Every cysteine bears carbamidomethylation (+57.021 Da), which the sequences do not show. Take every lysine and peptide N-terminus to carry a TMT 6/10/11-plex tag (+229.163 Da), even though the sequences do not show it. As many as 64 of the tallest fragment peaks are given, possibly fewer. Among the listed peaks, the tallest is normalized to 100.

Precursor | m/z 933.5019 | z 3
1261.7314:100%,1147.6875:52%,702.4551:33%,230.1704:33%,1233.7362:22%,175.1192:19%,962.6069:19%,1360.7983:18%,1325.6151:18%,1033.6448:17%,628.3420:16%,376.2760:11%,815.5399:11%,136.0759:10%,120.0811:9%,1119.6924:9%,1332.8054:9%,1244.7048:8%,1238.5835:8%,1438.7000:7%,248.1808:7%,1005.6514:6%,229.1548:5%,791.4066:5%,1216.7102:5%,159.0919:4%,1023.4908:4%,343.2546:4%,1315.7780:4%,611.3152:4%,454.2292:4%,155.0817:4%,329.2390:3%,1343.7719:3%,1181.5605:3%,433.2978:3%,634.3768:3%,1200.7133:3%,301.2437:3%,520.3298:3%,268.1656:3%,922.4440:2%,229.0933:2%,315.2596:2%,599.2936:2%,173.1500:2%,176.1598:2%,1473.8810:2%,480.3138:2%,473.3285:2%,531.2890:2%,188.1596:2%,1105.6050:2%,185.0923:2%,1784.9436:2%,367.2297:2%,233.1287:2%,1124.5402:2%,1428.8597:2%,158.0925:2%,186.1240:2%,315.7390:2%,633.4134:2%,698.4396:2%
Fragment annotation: 175.1192 = y1+ +R; 531.2890 = y5+; 628.3420 = y6+ +P; 791.4066 = y7+ +Y; 922.4440 = y8+ +M; 1023.4908 = y9+ +T; 1124.5402 = y10+ +T; 1181.5605 = y11+ +G; 1238.5835 = y12+ +G; 1325.6151 = y13+ +S; 1438.7000 = y14+ +L; 702.4551 = b2+ +KD; 815.5399 = b3+ +L; 962.6069 = b4+ +F; 1033.6448 = b5+ +A; 1147.6875 = b6+ +N; 1261.7314 = b7+ +N; 1360.7983 = b8+ +V; 1473.8810 = b9+ +L; 158.0925 = y1-NH3+; 611.3152 = y6-NH3+; 1244.7048 = b7-NH3+; 1343.7719 = b8-NH3+; 1005.6514 = a5+; 1119.6924 = a6+; 1233.7362 = a7+; 1332.8054 = a8+; 155.0817 = int. PG; 229.0933 = int. NN; 268.1656 = int. PGI; 454.2292 = int. PGIAD; 120.0811 = imm(F); 136.0759 = imm(Y); 230.1704 = tag ion
Possible peptides:
#1 KDLFANNVLSGGTTMYPGIADR	high, 99%
Chemical formula: C118[13C]8H202N30[15N]2O37S | Calculated monoisotopic mass: 2797.4838 Da | Neutral mass: 2797.484 Da

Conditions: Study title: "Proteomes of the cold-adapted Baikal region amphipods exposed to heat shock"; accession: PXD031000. Recorded for this sample: organism: Gammarus lacustris; material: whole body; mixed conditions: heat shock (24.6 °C, 24 h), control 6 °C before and after exposition, pooled reference. Proteolytic enzyme: trypsin. Instrument used: Q Exactive. The software merged each recognised isotope cluster into one peak at charge 1.